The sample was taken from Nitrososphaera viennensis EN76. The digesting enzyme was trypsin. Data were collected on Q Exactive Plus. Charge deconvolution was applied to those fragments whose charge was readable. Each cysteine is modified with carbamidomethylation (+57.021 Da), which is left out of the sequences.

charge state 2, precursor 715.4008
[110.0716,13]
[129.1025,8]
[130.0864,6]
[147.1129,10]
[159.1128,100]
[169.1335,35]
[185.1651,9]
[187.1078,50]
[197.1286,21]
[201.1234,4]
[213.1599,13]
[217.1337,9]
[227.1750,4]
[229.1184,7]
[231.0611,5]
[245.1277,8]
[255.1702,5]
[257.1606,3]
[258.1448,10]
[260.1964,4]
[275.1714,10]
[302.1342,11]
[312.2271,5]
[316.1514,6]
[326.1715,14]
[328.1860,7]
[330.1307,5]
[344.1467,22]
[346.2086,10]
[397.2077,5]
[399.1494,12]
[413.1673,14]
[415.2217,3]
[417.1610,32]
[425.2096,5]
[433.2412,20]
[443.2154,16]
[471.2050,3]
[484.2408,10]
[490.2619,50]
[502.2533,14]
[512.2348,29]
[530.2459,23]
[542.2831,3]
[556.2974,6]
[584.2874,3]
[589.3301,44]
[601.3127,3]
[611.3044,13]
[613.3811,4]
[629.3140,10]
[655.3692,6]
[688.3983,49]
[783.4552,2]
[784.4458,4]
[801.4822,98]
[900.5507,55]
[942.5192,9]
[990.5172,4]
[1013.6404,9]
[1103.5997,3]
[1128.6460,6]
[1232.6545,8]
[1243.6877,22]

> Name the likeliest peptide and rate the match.
SVDDLVIVVGSAQK
Probability correct: 0.99

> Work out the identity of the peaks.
{"y1-H2O": 129.10, "y1-NH3": 130.09, "y1": 147.11, "a2": 159.11, "int. LV-CO": 185.17, "b2": 187.11, "int. DL-CO": 201.12, "int. LV": 213.16, "int. DL": 229.12, "int. DD": 231.06, "y2-H2O": 257.16, "y2-NH3": 258.14, "y2": 275.17, "b3": 302.13, "int. VIV": 312.23, "int. DLV": 328.19, "int. VDD": 330.13, "int. DDL": 344.15, "y3": 346.21, "b4-H2O": 399.15, "b4": 417.16, "y4": 433.24, "int. VDDL": 443.22, "y5": 490.26, "a5": 502.25, "b5-H2O": 512.23, "b5": 530.25, "y6": 589.33, "b6-H2O": 611.30, "b6": 629.31, "y7": 688.40, "y8": 801.48, "y9": 900.55, "y10": 1013.64, "y12": 1243.69}

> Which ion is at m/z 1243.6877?
The peak at m/z 1243.6877 belongs to y12, i.e. the last 12 residues (DDLVIVVGSAQK), charge 1+.

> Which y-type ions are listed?
y1, y2, y3, y4, y5, y6, y7, y8, y9, y10 and y12.